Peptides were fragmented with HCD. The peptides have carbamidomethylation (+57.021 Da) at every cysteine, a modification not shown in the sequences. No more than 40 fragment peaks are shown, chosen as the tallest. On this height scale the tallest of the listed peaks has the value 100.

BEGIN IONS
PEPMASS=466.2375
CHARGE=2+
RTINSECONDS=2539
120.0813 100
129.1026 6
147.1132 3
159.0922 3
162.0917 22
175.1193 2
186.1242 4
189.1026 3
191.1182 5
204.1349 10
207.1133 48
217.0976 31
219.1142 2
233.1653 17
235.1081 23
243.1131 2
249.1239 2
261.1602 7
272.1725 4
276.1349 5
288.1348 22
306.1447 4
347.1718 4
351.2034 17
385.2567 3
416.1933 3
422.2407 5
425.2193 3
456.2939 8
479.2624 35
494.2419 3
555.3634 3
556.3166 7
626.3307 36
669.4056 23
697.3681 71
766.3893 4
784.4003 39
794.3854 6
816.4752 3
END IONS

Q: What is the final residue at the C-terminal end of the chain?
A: Lysine, K.

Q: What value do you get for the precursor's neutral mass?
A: M = (m/z − 1.00728) × 2 = 930.460 Da.

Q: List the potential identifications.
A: FSAFGAFGK
Est. probability: 99%
Not ruled out: none

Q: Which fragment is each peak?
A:
ion	m/z
imm. F	120.0813
y7+	697.3681
a2+	207.1133
y8+	784.4003
y6+	626.3307
y5+	479.2624
b2-H2O+	217.0976
b2+	235.1081
b3-H2O+	288.1348
y3+	351.2034
y2+	204.1349
y1-H2O+	129.1026
internal AFG	276.1349
internal AF-CO	191.1182
y4+	422.2407
y8-H2O+	766.3893
internal AFGA	347.1718
y2-H2O+	186.1242
b3+	306.1447
y1+	147.1132
internal AF	219.1142

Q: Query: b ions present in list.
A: b2 and b3.

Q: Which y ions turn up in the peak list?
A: y1, y2, y3, y4, y5, y6, y7 and y8.

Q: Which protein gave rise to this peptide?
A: Mitotic interactor and substrate of PLK1 (MISP, Q8IVT2), residues 438 to 446.